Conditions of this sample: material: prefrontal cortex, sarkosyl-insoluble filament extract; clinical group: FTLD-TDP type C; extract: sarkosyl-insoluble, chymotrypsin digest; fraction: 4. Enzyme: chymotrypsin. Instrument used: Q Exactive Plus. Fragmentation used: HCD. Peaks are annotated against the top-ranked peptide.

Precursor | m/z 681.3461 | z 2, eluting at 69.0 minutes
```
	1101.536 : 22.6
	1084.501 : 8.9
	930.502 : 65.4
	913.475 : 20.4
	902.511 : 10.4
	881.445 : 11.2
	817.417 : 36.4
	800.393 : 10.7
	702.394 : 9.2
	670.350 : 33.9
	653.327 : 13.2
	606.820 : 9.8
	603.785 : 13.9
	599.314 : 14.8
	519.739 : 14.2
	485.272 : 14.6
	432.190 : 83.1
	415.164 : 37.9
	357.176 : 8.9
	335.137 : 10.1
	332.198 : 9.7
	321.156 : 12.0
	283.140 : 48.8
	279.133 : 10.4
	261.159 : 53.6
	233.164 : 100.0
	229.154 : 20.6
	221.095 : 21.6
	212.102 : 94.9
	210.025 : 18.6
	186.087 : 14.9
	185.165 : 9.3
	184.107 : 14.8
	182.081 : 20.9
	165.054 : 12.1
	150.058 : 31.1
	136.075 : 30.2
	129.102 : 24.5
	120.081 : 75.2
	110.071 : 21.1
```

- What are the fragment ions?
  150.058 -> y1 +M, 221.095 -> y2 +A, 335.137 -> y3 +N, 432.190 -> y4 +P, 1101.536 -> y10, 261.159 -> b2 +LF, 332.198 -> b3 +A, 702.394 -> b6 +NKQ, 817.417 -> b7 +D, 930.502 -> b8 +L, 606.820 -> b11(2+) +PNA, 415.164 -> y4-NH3, 1084.501 -> y10-NH3, 800.393 -> b7-NH3, 913.475 -> b8-NH3, 233.164 -> a2, 902.511 -> a8, 184.107 -> int. PN-CO, 186.087 -> int. AN, 212.102 -> int. PN, 283.140 -> int. PNA, 357.176 -> int. QDL, 485.272 -> int. KQDL, 120.081 -> immonium F

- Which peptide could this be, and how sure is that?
  LFANKQDLPNAM
Conf.: secure, 99%
Other candidates: -